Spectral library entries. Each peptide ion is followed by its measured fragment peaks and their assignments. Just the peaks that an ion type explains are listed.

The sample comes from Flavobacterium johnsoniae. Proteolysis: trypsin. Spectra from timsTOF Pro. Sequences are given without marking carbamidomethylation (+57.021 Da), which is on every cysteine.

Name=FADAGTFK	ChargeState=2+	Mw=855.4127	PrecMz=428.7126
# Product m/z	I(rel)	assignment
294.181	18	y2
334.136	5	b3
345.141	14	int DAGT
395.232	7	y3
434.238	10	y4-H2O
452.251	28	y4
505.277	6	y5-H2O
523.285	51	y5
545.230	9	b6-H2O
563.251	5	b6
620.307	10	y6-H2O
638.316	77	y6
691.342	14	y7-H2O
709.351	100	y7
How sure: confident, 99%

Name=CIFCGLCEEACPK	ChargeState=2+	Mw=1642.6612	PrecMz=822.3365
# Product m/z	I(rel)	assignment
244.165	1	y2
246.127	7	a2
274.123	8	b2
404.199	5	y3
421.190	13	b3
475.231	6	y4
581.221	10	b4
604.272	9	y5
638.243	8	b5
723.328	5	a6
733.319	8	y6
751.332	6	b6
893.334	17	y7
911.358	2	b7
1006.434	6	y8
1063.459	26	y9
1223.491	21	y10
1370.561	34	y11
1400.515	2	b11
1643.670	100	precursor
How sure: confident, 99%

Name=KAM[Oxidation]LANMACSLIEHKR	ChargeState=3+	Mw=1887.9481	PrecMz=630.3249
# Product m/z	I(rel)	assignment
440.272	3	y3
569.322	6	y4
628.314	2	b6-NH3
645.340	9	b6
682.401	17	y5
759.361	2	b7-NH3
771.895	3	y13^2
776.389	9	b7
783.420	2	b8-CH4SO
795.487	3	y6
845.415	3	y14^2
847.411	5	b8
882.513	12	y7
1025.532	1	y8-NH3
1042.543	4	y8
1625.816	3	y14-CH4SO
1689.826	3	y14
1714.838	8	b15
1760.859	3	y15
1888.956	100	precursor
How sure: confident, 99%

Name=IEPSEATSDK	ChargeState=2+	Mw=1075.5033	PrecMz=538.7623
# Product m/z	I(rel)	assignment
215.140	1	a2
243.136	2	b2
349.177	2	y3
408.694	1	y8-H2O^2
450.219	4	y4
521.260	5	y5
529.751	2	precursor-H2O^2
650.298	7	y6
719.329	3	y7-H2O
737.333	15	y7
817.371	1	y8-NH3
834.385	100	y8
963.422	2	y9
How sure: confident, 99%